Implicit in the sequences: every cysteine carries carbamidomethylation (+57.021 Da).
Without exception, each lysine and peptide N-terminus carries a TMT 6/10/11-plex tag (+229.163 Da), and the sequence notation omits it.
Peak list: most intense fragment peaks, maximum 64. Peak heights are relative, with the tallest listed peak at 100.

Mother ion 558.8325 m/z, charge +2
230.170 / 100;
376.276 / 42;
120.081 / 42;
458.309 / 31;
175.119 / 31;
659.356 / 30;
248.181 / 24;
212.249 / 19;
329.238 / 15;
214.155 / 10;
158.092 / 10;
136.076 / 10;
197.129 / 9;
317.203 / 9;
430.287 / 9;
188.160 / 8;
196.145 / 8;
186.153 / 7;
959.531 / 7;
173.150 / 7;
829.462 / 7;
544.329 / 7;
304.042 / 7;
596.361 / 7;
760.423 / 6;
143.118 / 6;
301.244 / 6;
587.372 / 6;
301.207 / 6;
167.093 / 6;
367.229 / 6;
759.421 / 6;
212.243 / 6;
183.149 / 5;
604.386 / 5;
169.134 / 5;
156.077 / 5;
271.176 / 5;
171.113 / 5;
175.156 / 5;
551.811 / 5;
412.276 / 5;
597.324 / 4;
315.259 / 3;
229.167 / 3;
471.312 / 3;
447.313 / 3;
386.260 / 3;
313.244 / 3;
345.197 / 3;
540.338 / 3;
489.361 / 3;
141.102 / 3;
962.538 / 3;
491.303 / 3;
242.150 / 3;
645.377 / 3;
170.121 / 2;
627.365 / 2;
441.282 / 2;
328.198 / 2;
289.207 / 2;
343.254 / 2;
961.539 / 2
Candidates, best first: {"SLNDLGLR": "near certain"}
Formula: C45[13C]4H86N13[15N]O15
Precursor error: +0.3 ppm
Bond coverage: 6 of 7
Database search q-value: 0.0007
Source protein: Cordon-bleu protein-like 1 (Cobll1, Q3UMF0)
Neutral mass: 1115.650 Da
Stretches of unproven order: L5-G6
Ions assigned: y1-NH3 at 158.092; y1 at 175.119; tag ion at 230.170; y2-NH3 at 271.176; a1 at 289.207; b1 at 317.203; y3-NH3 at 328.198; b2-H2O at 412.276; b2 at 430.287; y4-NH3 at 441.282; y4 at 458.309; b3 at 544.329; b4 at 659.356; b6 at 829.462

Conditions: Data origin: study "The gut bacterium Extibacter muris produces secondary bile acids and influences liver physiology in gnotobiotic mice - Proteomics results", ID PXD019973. The sample analysed here came from Mus musculus. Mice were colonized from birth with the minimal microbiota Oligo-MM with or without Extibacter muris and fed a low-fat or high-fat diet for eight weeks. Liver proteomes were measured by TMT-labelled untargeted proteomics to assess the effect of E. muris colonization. Recorded for this sample: material: liver. The protease here was trypsin. The instrument was Q Exactive HF.